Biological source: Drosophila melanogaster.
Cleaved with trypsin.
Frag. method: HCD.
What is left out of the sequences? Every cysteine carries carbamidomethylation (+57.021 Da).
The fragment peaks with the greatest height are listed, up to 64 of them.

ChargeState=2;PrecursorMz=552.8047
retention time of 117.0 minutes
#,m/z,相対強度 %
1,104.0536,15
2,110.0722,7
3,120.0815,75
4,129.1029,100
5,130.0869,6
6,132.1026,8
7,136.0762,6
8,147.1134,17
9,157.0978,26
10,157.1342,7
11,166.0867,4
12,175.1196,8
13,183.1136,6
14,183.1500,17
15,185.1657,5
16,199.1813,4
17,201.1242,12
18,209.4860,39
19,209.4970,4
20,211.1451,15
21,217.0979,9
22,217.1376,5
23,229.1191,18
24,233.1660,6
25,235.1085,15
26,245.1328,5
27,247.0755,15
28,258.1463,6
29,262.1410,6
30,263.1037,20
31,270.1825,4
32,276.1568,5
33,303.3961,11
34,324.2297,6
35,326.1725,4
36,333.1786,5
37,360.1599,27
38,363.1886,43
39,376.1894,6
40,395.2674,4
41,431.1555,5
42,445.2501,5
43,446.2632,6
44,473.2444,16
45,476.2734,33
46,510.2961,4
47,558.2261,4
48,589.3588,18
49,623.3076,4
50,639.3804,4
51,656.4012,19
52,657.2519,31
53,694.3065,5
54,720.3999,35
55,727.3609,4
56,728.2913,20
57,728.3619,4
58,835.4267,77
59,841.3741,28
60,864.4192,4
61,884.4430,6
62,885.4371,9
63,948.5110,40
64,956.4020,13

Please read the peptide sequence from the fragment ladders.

A neutral mass of 1103.595 Da follows from the precursor at m/z 552.8047 with charge 2+.

y ladder from the C-terminus, baseline water + proton = 19.018:
y1 147.1134: +128.0956 = K
y2 276.1568: +129.0434 = E
y3 363.1886: +87.0318 = S
y4 476.2734: +113.0848 = L/I
y5 589.3588: +113.0854 = L/I
y6 720.3999: +131.0411 = M
y7 835.4267: +115.0268 = D
y8 948.5110: +113.0843 = L/I
MH+ - last y ion: 156.09 = a mass that would fit R, or G + V

The b series is read from the N-terminus and starts from a proton (1.007):
b? 157.0978: +156.0905 = a mass that would fit R, or G + V
b? 270.1825: +113.0847 = L/I

Sequence with mass gaps: <156.0905>LDMLLSEK. Mass does not tell L from I, so L stands for either.

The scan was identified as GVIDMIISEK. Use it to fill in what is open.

Gap 156.0905 -> GV (156.090)
The whole peptide comes to 1103.590 Da, against 1103.595 measured.

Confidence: very strong
Fragment assignments:
| m/z | ion |
|---|---|
| 104.05 | immonium M |
| 129.10 | a2 |
| 130.09 | y1-NH3 |
| 147.11 | y1 |
| 157.10 | b2 |
| 183.11 | internal IS-H2O |
| 201.12 | internal IS |
| 217.14 | internal MI-CO |
| 229.12 | internal ID |
| 245.13 | internal MI |
| 247.08 | internal DM |
| 258.15 | y2-H2O |
| 270.18 | b3 |
| 276.16 | y2 |
| 360.16 | internal IDM |
| 363.19 | y3 |
| 445.25 | internal MIIS |
| 473.24 | internal IDMI |
| 476.27 | y4 |
| 589.36 | y5 |
| 720.40 | y6 |
| 835.43 | y7 |
| 948.51 | y8 |